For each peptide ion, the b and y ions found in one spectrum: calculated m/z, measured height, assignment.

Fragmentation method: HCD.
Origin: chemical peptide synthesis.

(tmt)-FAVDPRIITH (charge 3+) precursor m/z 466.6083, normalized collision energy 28
368.727=999 = y6++
662.371=589 = b4+
156.077=130 = y1+
257.124=20 = y2+
377.239=20 = b1+
448.276=20 = b2+
547.344=20 = b3+
621.874=10 = b9++

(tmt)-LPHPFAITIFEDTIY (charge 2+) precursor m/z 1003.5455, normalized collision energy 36
577.366=999 = b3+
503.308=781 = b7++
553.832=593 = b8++
343.254=406 = b1+
610.374=187 = b9++
892.524=156 = b6+
1005.608=125 = b7+
683.908=94 = b10++
805.943=94 = b12++
821.487=94 = b5+
295.165=62 = y2+
440.307=62 = b2+
748.429=62 = b11++
1106.656=62 = b8+
182.081=31 = y1+
1219.740=31 = b9+

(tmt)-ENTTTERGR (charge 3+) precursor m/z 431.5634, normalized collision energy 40
473.256=999 = b2+
467.739=601 = y8++
574.303=601 = b3+
359.213=591 = b1+
194.624=459 = y3++
175.119=428 = y1+
232.140=428 = y2+
531.275=143 = b7++
388.242=122 = y3+
675.351=122 = b4+
259.146=112 = y4++
410.717=112 = y7++
309.670=92 = y5++
360.193=92 = y6++
517.284=71 = y4+
719.379=71 = y6+
776.399=71 = b5+
618.332=61 = y5+
934.470=61 = y8+
905.441=51 = b6+

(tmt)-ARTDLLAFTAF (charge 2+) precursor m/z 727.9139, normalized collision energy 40
485.798=999 = b7++
450.279=644 = b6++
166.086=483 = y1+
559.332=408 = b8++
673.383=355 = b4+
970.588=333 = b7+
393.737=301 = b5++
237.123=193 = y2+
899.551=193 = b6+
786.467=172 = b5+
301.207=129 = b1+
609.856=118 = b9++
457.308=54 = b2+
645.374=43 = b10++
1117.657=43 = b8+

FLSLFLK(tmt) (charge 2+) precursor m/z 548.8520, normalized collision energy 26
636.428=999 = y3+
489.360=989 = y2+
836.544=819 = y5+
376.276=679 = y1+
261.160=519 = b2+
348.192=420 = b3+
749.512=190 = y4+

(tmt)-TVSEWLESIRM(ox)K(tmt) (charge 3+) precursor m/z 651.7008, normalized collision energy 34
646.361=999 = b4+
440.268=480 = y5++
832.440=360 = b5+
376.276=300 = y1+
654.371=270 = y8++
331.218=260 = b1+
1074.567=220 = b7+
715.896=170 = b10++
523.311=150 = y2+
430.286=140 = b2+
762.408=110 = y10++
811.942=110 = y11++
517.318=80 = b3+
789.413=70 = b11++
1161.599=70 = b8+
340.210=40 = y3++